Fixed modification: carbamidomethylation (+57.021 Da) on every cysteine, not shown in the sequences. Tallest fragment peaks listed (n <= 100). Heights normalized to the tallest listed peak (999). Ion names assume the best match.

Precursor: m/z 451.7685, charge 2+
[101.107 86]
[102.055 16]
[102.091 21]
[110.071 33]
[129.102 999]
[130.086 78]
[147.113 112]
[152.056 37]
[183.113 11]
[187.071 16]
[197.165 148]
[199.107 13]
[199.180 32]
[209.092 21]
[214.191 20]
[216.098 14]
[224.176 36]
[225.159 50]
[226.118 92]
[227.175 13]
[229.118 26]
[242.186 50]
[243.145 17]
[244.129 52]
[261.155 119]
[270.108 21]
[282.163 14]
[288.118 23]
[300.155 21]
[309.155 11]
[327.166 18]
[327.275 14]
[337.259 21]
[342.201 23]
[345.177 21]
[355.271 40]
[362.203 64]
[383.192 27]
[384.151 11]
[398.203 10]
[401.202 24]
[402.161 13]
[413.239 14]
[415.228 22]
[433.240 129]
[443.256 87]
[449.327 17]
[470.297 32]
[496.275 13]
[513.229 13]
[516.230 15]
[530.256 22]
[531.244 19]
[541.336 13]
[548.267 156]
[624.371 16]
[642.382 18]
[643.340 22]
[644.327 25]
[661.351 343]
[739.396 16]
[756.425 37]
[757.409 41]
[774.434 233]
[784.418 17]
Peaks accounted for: 101.11 [a1], 129.10 [y1-H2O], 130.09 [y1-NH3], 147.11 [y1], 187.07 [internal DA], 199.18 [internal LI-CO], 214.19 [a2], 216.10 [internal TN], 224.18 [b2-H2O], 225.16 [b2-NH3], 227.18 [internal LI], 229.12 [internal ID], 242.19 [b2], 243.15 [y2-H2O], 244.13 [y2-NH3], 261.16 [y2], 270.11 [internal DAT-H2O], 288.12 [internal DAT], 300.16 [internal IDA], 327.28 [a3], 337.26 [b3-H2O], 342.20 [internal LID], 345.18 [y3-NH3], 355.27 [b3], 362.20 [y3], 401.20 [internal IDAT], 402.16 [internal DATN], 413.24 [internal LIDA], 415.23 [y4-H2O], 433.24 [y4], 443.26 [parent-NH3++], 470.30 [b4], 530.26 [y5-H2O], 531.24 [y5-NH3], 541.34 [b5], 548.27 [y5], 624.37 [b6-H2O], 642.38 [b6], 643.34 [y6-H2O], 644.33 [y6-NH3], 661.35 [y6], 739.40 [b7-NH3], 756.43 [b7], 757.41 [y7-NH3], 774.43 [y7]
Matches:
1. KLIDATNK (99%)
Modifications: none
Precursor error: -0.9 ppm
Share of listed intensity explained: 85%
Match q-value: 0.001
Residues the ladder does not order: none

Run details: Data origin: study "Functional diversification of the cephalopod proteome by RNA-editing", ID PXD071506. The study's record names Homo sapiens and Doryteuthis pealeii. The peptides result from digestion with trypsin. Acquisition details: instrument Orbitrap Exploris 480, fragmentation HCD.